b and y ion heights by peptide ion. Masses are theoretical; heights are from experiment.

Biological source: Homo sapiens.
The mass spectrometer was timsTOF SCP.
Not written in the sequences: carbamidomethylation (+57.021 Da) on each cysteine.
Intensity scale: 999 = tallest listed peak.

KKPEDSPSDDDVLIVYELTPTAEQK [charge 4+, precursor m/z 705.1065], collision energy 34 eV
- 819.91 999 (b15 2+)
- 673.35 974 (y6)
- 713.84 908 (b13 2+)
- 337.18 733 (y6 2+)
- 657.30 693 (b12 2+)
- 774.40 685 (y7)
- 483.29 678 (b4)
- 550.25 587 (b10 2+)
- 590.30 521 (y10 2+)
- 696.37 478 (y12 2+)
- 770.38 449 (b14 2+)
- 387.70 445 (y7 2+)
- 492.74 430 (b9 2+)
- 901.45 430 (b16 2+)
- 391.71 394 (b7 2+)
- 607.76 394 (b11 2+)
- 598.32 346 (b5)
- 1426.67 328 (b13)
- 1073.03 317 (b19 2+)
- 965.97 314 (b17 2+)
- 984.46 310 (b9)
- 404.21 306 (y3)
- 1099.49 306 (b10)
- 1018.51 281 (y18 2+)
- 475.25 270 (y4)
- 869.44 259 (b8)
- 887.48 255 (y8)
- 1539.75 248 (b14)
- 1016.53 237 (y9)
- 576.30 222 (y5)
- 685.35 211 (b6)
- 1022.51 211 (b18 2+)
- 782.40 200 (b7)
- 1179.59 175 (y10)
- 1214.52 80 (b11)

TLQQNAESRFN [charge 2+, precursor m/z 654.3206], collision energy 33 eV
- 837.38 999 (y7)
- 652.30 896 (y5)
- 965.44 884 (y8)
- 523.26 642 (y4)
- 280.13 503 (y2)
- 471.26 488 (b4)
- 343.20 420 (b3)
- 436.23 385 (y3)
- 1093.50 373 (y9)
- 723.34 333 (y6)
- 785.38 325 (b7)
- 1028.51 309 (b9)
- 585.30 278 (b5)
- 656.34 242 (b6)

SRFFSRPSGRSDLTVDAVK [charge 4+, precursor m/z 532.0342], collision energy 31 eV
- 391.21 999 (b3)
- 672.86 404 (y13 2+)
- 580.82 346 (y11 2+)
- 904.96 256 (b16 2+)
- 940.47 242 (b17 2+)
- 432.25 229 (y4)
- 632.36 225 (y6)
- 483.25 215 (b8 2+)
- 633.33 175 (b11 2+)
- 745.45 159 (y7)
- 624.33 148 (y12 2+)
- 538.28 137 (b4)
- 625.31 121 (b5)
- 531.31 119 (y5)

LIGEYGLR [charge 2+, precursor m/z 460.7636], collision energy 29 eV
- 694.35 999 (y6)
- 807.44 487 (y7)
- 413.24 398 (b4)
- 284.20 336 (b3)
- 508.29 319 (y4)
- 637.33 319 (y5)
- 345.22 235 (y3)

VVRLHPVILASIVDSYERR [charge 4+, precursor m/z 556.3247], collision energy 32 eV
- 711.39 999 (y12 2+)
- 468.33 838 (b4)
- 654.85 720 (y11 2+)
- 760.93 691 (y13 2+)
- 562.79 646 (y9 2+)
- 605.39 536 (b5)
- 710.36 191 (y5)

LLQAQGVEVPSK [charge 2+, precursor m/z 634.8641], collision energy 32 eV
- 331.20 999 (y3)
- 710.42 789 (b7)
- 355.23 707 (b3)
- 426.27 653 (b4)
- 914.49 599 (y9)
- 658.38 595 (y6)
- 559.31 507 (y5)
- 430.27 429 (y4)
- 234.14 419 (y2)
- 938.53 414 (b9)
- 843.46 375 (y8)
- 715.40 336 (y7)
- 611.35 322 (b6)
- 1042.55 312 (y10)
- 1155.64 283 (y11)
- 839.46 239 (b8)
- 554.33 219 (b5)

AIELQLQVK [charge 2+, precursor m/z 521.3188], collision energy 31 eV
- 487.32 999 (y4)
- 857.51 617 (y7)
- 615.38 533 (y5)
- 374.24 518 (y3)
- 314.17 485 (b3)
- 728.47 305 (y6)
- 246.18 272 (y2)
- 427.26 246 (b4)
- 555.31 235 (b5)
- 668.40 220 (b6)
- 970.59 162 (y8)
- 796.46 81 (b7)

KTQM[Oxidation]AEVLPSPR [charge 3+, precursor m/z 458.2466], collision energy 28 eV
- 569.34 999 (y5)
- 668.41 771 (y6)
- 358.21 690 (b3)
- 459.24 543 (b8 2+)
- 576.28 500 (b5)
- 456.26 451 (y4)
- 272.17 445 (y2)
- 505.24 413 (b4)
- 804.39 386 (b7)
- 705.32 375 (b6)
- 359.20 255 (y3)

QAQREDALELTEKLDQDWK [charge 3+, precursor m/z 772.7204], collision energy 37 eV
- 521.25 999 (b9 2+)
- 1085.52 712 (b18 2+)
- 400.19 630 (b7 2+)
- 581.79 579 (y9 2+)
- 691.30 534 (y5)
- 364.67 479 (b6 2+)
- 1041.50 474 (b9)
- 333.19 452 (y2)
- 804.39 452 (y6)
- 870.94 447 (b15 2+)
- 813.43 433 (b14 2+)
- 531.27 420 (y8 2+)
- 466.75 410 (y7 2+)
- 638.33 410 (y10 2+)
- 576.28 401 (y4)
- 628.32 388 (b11 2+)
- 992.48 370 (b17 2+)
- 448.22 356 (y3)
- 799.37 274 (b7)
- 1154.58 260 (b10)
- 1061.53 128 (y8)
- 728.33 114 (b6)